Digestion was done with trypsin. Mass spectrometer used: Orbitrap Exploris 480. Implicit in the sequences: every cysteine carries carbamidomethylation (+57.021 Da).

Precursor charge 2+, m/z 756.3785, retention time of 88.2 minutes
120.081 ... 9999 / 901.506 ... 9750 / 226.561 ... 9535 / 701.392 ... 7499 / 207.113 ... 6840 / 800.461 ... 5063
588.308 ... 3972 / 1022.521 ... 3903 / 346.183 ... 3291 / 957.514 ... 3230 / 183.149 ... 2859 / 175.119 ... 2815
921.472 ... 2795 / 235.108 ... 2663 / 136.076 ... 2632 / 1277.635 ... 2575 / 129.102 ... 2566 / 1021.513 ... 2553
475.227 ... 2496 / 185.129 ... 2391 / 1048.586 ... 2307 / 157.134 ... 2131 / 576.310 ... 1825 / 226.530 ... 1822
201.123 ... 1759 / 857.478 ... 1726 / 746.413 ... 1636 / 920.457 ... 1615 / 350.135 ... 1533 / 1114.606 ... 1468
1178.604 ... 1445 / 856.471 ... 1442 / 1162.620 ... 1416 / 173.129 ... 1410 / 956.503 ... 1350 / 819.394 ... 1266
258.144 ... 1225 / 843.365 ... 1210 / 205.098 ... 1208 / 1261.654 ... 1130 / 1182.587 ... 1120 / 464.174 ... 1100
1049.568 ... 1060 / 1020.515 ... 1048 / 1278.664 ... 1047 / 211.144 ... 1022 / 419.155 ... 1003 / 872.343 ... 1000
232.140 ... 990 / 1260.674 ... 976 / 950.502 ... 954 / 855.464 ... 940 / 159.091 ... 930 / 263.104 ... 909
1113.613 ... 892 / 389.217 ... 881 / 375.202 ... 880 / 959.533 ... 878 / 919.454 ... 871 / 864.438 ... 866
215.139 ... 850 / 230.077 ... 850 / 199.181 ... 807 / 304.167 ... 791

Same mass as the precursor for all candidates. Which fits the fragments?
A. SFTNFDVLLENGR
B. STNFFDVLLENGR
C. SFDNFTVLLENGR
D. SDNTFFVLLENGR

The answer is C, SFDNFTVLLENGR. How many b and y ions does each candidate match? 9 for A, 7 for B, 14 for C and 7 for D.

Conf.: very high
Fragment annotation: 175.119: y1, 232.140: y2, 346.183: y3, 475.227: y4, 588.308: y5, 701.392: y6, 800.461: y7, 901.506: y8, 1048.586: y9, 1162.620: y10, 1277.635: y11, 235.108: b2, 350.135: b3, 464.174: b4, 1020.515: b9-NH3, 207.113: a2, 173.129: internal TV-CO, 201.123: internal TV, 230.077: internal DN, 263.104: internal FD, 120.081: imm. F